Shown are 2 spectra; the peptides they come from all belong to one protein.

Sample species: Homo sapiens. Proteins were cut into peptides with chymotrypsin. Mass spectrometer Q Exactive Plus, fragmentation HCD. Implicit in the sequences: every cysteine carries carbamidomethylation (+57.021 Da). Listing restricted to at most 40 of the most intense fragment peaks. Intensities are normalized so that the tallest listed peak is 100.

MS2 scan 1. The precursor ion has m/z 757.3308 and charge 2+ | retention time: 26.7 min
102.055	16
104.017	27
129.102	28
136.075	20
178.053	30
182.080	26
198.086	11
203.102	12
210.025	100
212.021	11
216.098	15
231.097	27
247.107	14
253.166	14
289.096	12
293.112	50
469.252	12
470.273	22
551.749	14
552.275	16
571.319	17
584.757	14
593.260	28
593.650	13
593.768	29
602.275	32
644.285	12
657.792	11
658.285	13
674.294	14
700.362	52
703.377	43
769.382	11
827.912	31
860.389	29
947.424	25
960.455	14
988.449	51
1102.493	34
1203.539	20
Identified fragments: {"immonium E": 102.055, "immonium Y": 136.075, "y1": 182.080, "int. NT-18": 198.086, "int. ET-28": 203.102, "int. NT": 216.098, "int. ET": 231.097, "b2-17": 253.166, "int. CQ": 289.096, "y2-18": 293.112, "b4": 470.273, "b9^2": 551.749, "b5": 571.319, "b10^2": 602.275, "b11-18^2": 657.792, "b11-17^2": 658.285, "b6": 700.362, "b7": 860.389, "a8": 960.455, "b8": 988.449, "b9": 1102.493, "b10": 1203.539}
Call: IRAETECQNTEY (confidence 0.99)

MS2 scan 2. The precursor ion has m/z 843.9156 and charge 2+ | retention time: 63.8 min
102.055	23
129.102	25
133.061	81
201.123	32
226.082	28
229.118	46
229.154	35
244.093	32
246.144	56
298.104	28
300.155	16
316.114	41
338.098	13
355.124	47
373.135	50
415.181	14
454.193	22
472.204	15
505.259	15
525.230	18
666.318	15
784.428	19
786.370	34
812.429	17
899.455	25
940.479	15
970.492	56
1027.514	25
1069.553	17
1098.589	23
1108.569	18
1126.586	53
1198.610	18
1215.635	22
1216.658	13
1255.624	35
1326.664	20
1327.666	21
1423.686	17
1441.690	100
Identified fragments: {"a1": 102.055, "y1": 133.061, "b2-18": 226.082, "y2-17": 229.118, "b2": 244.093, "y2": 246.144, "int. EAD-18": 298.104, "int. EVA": 300.155, "int. EAD": 316.114, "b3-18": 355.124, "b3": 373.135, "y4-17": 415.181, "b4-18": 454.193, "b4": 472.204, "b9-18^2": 505.259, "b5-18": 525.230, "a7": 784.428, "b7": 812.429, "b8": 940.479, "b9": 1027.514, "a10": 1098.589, "b10-18": 1108.569, "b10": 1126.586, "y11-17": 1198.610, "y11": 1215.635, "b11": 1255.624, "b12": 1326.664, "b12 13C": 1327.666, "b13-18": 1423.686, "b13": 1441.690}
Call: ENEVALRQSVEADIN (confidence 0.99)

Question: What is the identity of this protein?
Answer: Keratin, type I cytoskeletal 10 (KRT10, P13645).

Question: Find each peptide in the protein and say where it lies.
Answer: ENEVALRQSVEADIN (239-253), IRAETECQNTEY (421-432).

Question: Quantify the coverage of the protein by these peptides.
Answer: 27 out of 584 residues (5%).